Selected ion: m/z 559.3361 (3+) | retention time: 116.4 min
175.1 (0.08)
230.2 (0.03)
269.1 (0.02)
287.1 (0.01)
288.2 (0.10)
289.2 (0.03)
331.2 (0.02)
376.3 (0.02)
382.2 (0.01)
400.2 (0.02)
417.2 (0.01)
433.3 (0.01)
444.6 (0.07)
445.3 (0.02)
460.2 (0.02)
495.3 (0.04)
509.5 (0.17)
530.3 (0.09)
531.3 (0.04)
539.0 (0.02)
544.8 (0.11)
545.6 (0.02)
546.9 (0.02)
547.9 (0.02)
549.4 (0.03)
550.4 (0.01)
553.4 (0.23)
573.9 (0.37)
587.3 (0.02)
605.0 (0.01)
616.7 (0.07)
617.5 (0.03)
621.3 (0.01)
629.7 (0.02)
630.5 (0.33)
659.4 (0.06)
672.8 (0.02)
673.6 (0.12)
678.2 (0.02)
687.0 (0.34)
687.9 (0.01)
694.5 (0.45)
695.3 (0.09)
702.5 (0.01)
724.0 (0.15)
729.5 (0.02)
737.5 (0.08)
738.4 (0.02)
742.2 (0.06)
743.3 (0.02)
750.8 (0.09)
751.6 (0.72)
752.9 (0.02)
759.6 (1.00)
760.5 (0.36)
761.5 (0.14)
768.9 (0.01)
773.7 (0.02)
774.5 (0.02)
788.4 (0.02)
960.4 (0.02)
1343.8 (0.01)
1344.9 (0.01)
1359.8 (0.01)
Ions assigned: 175.1 = y1; 530.3 = y4; 659.4 = y5; 788.4 = y6; 673.6 = y9^2+; 331.2 = b1; 509.5 = b5^2+; 630.5 = b7^2+; 687.0 = b8^2+; 751.6 = b9^2+; 400.2 = y3-17; 553.4 = precursor-18^3+
Sequences that fit:
1. [TMT6plex]-TISK[TMT6plex]EEILER, probability 99%
Mods: a TMT 6/10/11-plex tag on the N-terminus and a TMT 6/10/11-plex tag on K4
Explained intensity: 36%
Cleavages seen: 7 of 9
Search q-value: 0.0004
Order taken from the database: I2-K4

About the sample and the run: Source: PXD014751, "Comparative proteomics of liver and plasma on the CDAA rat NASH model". Sample source (organism): Rattus norvegicus. Proteolysis: trypsin. Which instrument and fragmentation? Orbitrap Fusion Lumos and CID. Expect fragment mass errors of up to 0.5 m/z.